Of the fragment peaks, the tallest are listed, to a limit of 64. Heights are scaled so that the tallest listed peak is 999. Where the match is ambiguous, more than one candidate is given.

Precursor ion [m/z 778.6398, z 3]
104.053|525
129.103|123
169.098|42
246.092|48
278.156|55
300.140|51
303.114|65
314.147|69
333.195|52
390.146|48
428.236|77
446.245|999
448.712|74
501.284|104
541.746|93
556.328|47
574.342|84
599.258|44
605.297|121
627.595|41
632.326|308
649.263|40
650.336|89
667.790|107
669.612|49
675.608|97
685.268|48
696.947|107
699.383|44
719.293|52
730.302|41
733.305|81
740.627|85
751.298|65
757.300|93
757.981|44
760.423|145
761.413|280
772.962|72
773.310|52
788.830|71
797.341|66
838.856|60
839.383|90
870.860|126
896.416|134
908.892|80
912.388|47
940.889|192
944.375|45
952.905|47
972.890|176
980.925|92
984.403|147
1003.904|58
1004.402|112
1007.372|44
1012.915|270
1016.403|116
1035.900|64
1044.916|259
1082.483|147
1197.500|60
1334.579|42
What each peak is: Imm-M at 104.053, b3 at 246.092, b4 at 303.114, b5 at 390.146, y8^2+ at 448.712, y10^2+ at 541.746, y11^2+ at 599.258, y12^2+ at 667.790, y19^3+ at 696.947, y13^2+ at 733.305, y20^3+ at 740.627, precursor-NH3^3+ at 772.962, y14-NH3^2+ at 788.830, y14^2+ at 797.341, y15-CH4SO^2+ at 838.856, y15^2+ at 870.860, y8 at 896.416, y17-CH4SO^2+ at 940.889, y16^2+ at 944.375, y17^2+ at 972.890, y18-CH4SO^2+ at 984.403, y19-CH4SO^2+ at 1012.915, y18^2+ at 1016.403, b20^2+ at 1035.900, y19^2+ at 1044.916, y10 at 1082.483, y11 at 1197.500, y12 at 1334.579
Rank 1: GGMGSGM[Oxidation]M[Oxidation]QMHDGEGPHRGQNM (0.95)
Calculated monoisotopic mass: 2332.8864 Da; Precursor mass error: +4.8 ppm; Intensity explained: 46%; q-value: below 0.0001; Protein: Zinc resistance-associated protein homolog (DVU_3384, Q725P0); Location: 152-173; Taxon: Nitratidesulfovibrio vulgaris; Observed mass: 2332.898 Da; Order not fixed by the main ion series: G13-E14, G15-Q20, N21-M22

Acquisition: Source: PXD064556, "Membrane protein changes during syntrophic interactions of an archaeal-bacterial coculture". Organisms in this study: Nitratidesulfovibrio vulgaris str. Hildenborough and Methanococcus maripaludis S2. Sample details: material: whole cells; medium: CCMA medium, anaerobic, 37 °C; time: stationary phase. The proteins were cleaved with trypsin. Spectra were recorded on Orbitrap Exploris 480 using HCD fragmentation.